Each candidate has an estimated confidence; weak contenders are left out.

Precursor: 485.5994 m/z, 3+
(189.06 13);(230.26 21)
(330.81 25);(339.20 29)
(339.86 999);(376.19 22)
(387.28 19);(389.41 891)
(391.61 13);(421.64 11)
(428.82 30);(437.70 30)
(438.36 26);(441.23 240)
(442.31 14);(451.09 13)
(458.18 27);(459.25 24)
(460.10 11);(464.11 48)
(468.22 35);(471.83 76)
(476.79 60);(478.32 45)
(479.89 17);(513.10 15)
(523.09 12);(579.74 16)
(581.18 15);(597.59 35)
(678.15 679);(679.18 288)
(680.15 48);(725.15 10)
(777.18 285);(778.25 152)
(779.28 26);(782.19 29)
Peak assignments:
339.86: y5++
389.41: y6++ or b5++
437.70: b6++
678.15: y5 or b4
777.18: y6 or b5
Proposed peptide: (+229.16)-LSTFVPYQDR (0.75); or something unlisted (0.25)
Measured neutral mass: 1453.776 Da

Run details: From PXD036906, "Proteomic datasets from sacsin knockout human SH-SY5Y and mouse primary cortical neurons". The sample was obtained from Mus musculus. The study asks how loss of sacsin, the protein mutated in the inherited cerebellar ataxia ARSACS, causes cellular deficits. Sacsin knockout and wild type human SH-SY5Y cells and mouse primary cortical neurons were profiled by proteome, phosphoproteome, kinome and surfaceome analyses. The single run here is a TMT-multiplexed primary neuron proteome search result that combines both genotypes. The proteins had been digested by trypsin. Fragmented using CID. The fragment scans are low resolution (about ±0.5 m/z).